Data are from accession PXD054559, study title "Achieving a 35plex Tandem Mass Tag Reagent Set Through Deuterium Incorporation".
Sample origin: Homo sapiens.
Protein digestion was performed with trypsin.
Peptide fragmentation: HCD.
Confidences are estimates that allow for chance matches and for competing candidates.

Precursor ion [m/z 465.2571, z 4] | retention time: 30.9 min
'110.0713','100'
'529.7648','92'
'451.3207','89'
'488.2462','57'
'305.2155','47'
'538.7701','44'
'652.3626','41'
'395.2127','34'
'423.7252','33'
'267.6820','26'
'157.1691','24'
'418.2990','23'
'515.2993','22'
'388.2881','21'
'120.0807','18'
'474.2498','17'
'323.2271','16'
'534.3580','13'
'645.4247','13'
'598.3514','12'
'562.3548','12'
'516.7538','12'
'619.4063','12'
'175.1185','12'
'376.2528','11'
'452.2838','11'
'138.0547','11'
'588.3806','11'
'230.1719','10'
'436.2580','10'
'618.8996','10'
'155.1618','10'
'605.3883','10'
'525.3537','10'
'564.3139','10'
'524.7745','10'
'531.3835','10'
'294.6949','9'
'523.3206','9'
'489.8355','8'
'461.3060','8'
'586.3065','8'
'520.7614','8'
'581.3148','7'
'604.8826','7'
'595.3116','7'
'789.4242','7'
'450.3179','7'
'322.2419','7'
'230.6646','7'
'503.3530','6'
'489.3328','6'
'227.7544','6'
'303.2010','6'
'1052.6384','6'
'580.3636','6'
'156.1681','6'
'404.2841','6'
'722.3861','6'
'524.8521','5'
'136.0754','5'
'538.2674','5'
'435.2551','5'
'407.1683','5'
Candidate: (tmtpro)-FAEHGETLAM(ox)K(tmtpro)
Match probability: 0.99
Intensity explained: 56%; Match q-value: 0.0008; Neutral mass: 1856.999 Da; Order not fixed by the main ion series: none
Peak annotations: 110.0713 immonium H, 120.0807 immonium F, 305.2155 tag ion, 395.2127 b4++, 423.7252 b5++, 451.3207 y1, 452.2838 b1, 488.2462 b6++, 523.3206 b2, 529.7648 b7-H2O++, 534.3580 y2-CH4SO, 538.7701 b7++, 586.3065 b8-H2O++, 595.3116 b8++, 598.3514 y2, 652.3626 b3, 789.4242 b4